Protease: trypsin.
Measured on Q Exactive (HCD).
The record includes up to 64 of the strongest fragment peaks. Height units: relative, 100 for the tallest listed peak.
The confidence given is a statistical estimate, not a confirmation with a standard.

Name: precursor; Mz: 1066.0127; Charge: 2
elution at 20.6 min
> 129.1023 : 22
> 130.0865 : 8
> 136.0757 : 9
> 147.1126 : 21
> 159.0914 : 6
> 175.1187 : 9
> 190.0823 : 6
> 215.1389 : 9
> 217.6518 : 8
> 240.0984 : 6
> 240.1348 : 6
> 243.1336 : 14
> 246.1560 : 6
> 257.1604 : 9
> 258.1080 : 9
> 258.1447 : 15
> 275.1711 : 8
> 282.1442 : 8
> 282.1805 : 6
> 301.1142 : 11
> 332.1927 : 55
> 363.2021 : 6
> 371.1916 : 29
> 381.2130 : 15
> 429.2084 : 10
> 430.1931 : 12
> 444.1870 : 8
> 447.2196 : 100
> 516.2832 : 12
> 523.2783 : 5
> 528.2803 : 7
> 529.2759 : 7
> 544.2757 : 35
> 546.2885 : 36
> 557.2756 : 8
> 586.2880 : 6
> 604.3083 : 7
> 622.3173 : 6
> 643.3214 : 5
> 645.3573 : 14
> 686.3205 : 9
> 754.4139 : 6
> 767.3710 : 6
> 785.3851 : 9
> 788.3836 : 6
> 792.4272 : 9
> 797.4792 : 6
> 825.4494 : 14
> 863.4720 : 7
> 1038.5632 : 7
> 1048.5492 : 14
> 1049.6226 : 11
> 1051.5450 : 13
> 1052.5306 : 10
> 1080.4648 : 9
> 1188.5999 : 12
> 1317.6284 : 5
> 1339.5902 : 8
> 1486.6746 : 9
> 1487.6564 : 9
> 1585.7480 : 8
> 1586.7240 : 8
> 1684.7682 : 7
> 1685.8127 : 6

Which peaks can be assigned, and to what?
129.1023 y1-H2O; 130.0865 y1-NH3; 147.1126 y1; 159.0914 imm W; 215.1389 a2; 240.0984 internal-EQ-H2O; 243.1336 b2; 257.1604 y2-H2O; 258.1080 internal-EQ; 258.1447 y2-NH3; 275.1711 y2; 301.1142 internal-N[Deamidated]GQ; 332.1927 y3; 371.1916 b3; 429.2084 y4-H2O; 430.1931 y4-NH3; 444.1870 internal-EQW; 447.2196 y4; 529.2759 a4; 546.2885 y5; 557.2756 b4; 586.2880 y11-NH3^2; 645.3573 y6; 686.3205 b5; 792.4272 y7; 863.4720 y8; 1051.5450 y10; 1080.4648 b8; 1188.5999 y11; 1317.6284 y12; 1339.5902 b11; 1486.6746 b12; 1585.7480 b13

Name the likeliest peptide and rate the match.
1) IEQWEQEHSTAFVVN[Deamidated]GQK, probability 99%